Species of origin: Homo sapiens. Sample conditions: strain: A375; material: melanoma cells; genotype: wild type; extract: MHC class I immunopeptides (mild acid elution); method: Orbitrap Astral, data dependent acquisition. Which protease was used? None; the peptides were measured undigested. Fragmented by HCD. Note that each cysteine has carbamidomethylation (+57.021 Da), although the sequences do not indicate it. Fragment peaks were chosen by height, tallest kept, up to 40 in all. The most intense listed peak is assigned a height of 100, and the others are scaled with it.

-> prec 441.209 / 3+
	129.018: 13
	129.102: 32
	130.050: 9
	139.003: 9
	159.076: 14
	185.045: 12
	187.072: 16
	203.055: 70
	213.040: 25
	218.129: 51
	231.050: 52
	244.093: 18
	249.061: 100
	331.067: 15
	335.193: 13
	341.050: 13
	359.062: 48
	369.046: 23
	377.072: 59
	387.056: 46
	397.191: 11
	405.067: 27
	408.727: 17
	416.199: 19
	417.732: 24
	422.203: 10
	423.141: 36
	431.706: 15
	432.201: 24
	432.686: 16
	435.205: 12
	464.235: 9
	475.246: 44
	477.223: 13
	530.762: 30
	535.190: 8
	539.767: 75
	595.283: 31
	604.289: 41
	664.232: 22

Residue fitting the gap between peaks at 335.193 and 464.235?
Spacing 129.042 -> glutamate (E), residue mass 129.043.

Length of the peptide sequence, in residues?
The peptide is 12 residues long.

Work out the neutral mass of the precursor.
First m/z − 1.00728, then × 3: 1320.605 Da.

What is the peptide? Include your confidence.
{"GGEEDEKLETKS": "99%"}

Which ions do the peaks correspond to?
335.193 [y3 +TKS], 464.235 [y4 +E], 417.732 [y7^2 +EKL], 475.246 [y8^2 +D], 539.767 [y9^2 +E], 604.289 [y10^2 +E], 422.203 [y11^3 +G], 244.093 [b3 +GGE], 408.727 [y7-H2O^2], 530.762 [y9-H2O^2], 595.283 [y10-H2O^2], 435.205 [precursor-H2O^3]